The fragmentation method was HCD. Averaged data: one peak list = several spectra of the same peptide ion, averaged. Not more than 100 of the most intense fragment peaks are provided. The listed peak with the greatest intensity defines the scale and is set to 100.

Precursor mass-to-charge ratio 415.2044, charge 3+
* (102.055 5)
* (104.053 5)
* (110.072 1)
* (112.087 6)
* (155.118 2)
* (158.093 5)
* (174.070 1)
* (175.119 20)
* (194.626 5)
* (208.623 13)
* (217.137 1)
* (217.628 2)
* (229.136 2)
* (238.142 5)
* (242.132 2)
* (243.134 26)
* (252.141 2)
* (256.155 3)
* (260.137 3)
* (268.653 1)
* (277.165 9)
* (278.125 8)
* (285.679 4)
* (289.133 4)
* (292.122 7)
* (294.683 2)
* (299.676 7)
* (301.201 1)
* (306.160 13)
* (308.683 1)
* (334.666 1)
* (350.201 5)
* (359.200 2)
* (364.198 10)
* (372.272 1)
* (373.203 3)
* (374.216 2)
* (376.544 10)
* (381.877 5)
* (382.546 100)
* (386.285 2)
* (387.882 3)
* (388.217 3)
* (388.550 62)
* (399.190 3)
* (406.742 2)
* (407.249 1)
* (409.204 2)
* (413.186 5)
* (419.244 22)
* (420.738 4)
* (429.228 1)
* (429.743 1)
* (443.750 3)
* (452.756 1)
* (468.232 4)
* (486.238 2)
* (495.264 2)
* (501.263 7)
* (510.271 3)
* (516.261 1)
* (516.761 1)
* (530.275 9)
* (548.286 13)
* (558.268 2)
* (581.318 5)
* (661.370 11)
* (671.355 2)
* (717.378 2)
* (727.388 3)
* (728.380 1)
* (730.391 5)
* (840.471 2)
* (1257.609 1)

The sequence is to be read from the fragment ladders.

Since the precursor at m/z 415.2044 has charge 3+, its neutral mass is 1242.591 Da.

y ladder (C-terminus first), start = water + proton (19.018):
y1 175.119: +156.101 = R
y2 306.160: +131.041 = M
y3 419.244: +113.084 = L/I
y4 548.286: +129.042 = E
y5 661.370: +113.084 = L/I
Gap from the last y ion to MH+: 582.23 = unidentified residues

These steps get as far as <gap 582.23>LELMR, leaving the gaps open. L stands for leucine or isoleucine, which have the same mass.

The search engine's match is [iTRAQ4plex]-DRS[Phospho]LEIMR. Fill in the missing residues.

[iTRAQ4plex]-DRS[Phospho] accounts for the 582.23 gap (calc. 582.228).
The peptide's calculated mass is 1242.591 Da.

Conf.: very high, 99%
Peak annotations:
- Imm-E, 102.055
- Imm-M, 104.053
- Imm-R-17, 112.087
- y1-17, 158.093
- y1, 175.119
- b2^2+, 208.623
- b3-98^2+, 243.134
- b1, 260.137
- y2-17, 289.133
- b3^2+, 292.122
- b4-98^2+, 299.676
- y2, 306.160
- b5-98^2+, 364.198
- prec-98^3+, 382.546
- prec-18^3+, 409.204
- b5^2+, 413.186
- y3, 419.244
- b6-98^2+, 420.738
- y7-98^2+, 443.750
- y4-18, 530.275
- y4, 548.286
- y5, 661.370
- b5-98, 727.388
- b5-98 isotope, 728.380
- y6-98, 730.391
- b6-98, 840.471